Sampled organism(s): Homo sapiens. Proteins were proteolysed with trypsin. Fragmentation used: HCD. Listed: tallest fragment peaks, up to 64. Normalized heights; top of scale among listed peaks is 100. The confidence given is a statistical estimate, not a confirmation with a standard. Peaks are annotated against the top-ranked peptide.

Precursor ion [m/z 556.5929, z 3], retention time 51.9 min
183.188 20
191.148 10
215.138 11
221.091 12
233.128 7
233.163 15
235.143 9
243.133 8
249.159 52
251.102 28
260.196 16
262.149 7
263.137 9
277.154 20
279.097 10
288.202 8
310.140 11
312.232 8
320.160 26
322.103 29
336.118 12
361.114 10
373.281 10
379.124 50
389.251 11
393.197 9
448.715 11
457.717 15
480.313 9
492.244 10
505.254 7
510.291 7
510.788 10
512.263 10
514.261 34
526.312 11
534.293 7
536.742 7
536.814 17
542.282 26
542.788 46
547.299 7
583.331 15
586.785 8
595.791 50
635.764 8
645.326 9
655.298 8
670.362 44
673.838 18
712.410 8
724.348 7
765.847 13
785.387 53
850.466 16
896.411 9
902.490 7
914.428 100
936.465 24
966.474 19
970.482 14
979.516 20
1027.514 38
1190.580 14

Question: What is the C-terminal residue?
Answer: The residue is arginine (R).

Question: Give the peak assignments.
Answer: 215.138 internal TL, 221.091 internal YG, 235.143 internal VY-CO, 243.133 internal LE, 249.159 internal YL-CO, 263.137 internal VY, 277.154 internal YL, 288.202 y2, 320.160 internal YGV, 322.103 b2, 361.114 b3-H2O, 379.124 b3, 389.251 y3, 393.197 y7^2+, 448.715 y8-H2O^2+, 457.717 y8^2+, 505.254 y9-H2O^2+, 514.261 y9^2+, 526.312 y4, 583.331 y5, 586.785 y10-H2O^2+, 595.791 y10^2+, 645.326 y11^2+, 670.362 y6, 673.838 y12^2+, 785.387 y7, 914.428 y8, 1027.514 y9, 1190.580 y10

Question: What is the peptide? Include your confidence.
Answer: (carb)-DYGVYLEDSGHTLR
Est. probability: 99%

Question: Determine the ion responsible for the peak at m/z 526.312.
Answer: It is y4 at m/z 526.312: the last 4 residues (HTLR), charge 1+.

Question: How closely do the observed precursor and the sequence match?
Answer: A theoretical m/z of 556.5935 puts the error at -1.1 ppm.

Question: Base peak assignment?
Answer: m/z 914.428 = y8; the last 8 residues (EDSGHTLR), charge 1+.